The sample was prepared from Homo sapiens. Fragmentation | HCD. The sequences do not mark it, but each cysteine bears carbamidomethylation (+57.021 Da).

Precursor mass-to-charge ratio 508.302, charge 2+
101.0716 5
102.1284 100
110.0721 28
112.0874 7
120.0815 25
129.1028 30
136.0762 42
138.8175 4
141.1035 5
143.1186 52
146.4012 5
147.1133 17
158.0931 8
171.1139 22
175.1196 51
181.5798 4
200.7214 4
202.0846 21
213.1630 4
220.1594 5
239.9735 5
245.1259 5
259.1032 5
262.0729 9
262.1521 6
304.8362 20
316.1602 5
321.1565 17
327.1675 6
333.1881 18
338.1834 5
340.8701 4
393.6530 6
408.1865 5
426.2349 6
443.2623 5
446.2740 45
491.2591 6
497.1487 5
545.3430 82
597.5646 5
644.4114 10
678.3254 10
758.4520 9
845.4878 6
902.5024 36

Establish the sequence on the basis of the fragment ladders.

The precursor is at m/z 508.302, its charge is 2+, and its neutral mass is 1014.589 Da.

y series | from C-terminus | start H2O + H+ (19.018):
y1 175.1196: +156.1018 = R
y2 262.1521: +87.0325 = S
y3 333.1881: +71.0360 = A
y4 446.2740: +113.0859 = L/I
y5 545.3430: +99.0690 = V
y6 644.4114: +99.0684 = V
y7 758.4520: +114.0406 = N
y8 845.4878: +87.0358 = S
y9 902.5024: +57.0146 = G
What remains between the final y ion and the whole peptide (MH+)? 113.09 = L/I

matched_peptide = LGSNVVIASR; calculated_mass = 1014.582 Da. The ladders do not distinguish L from I.

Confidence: fairly confident, 90%
Peak annotations: 175.1196 y1; 262.1521 y2; 333.1881 y3; 446.2740 y4; 545.3430 y5; 644.4114 y6; 758.4520 y7; 845.4878 y8; 902.5024 y9; 171.1139 b2; 158.0931 y1-NH3; 245.1259 y2-NH3; 316.1602 y3-NH3; 143.1186 a2; 202.0846 internal SN; 259.1032 internal GSN; 112.0874 immonium R-NH3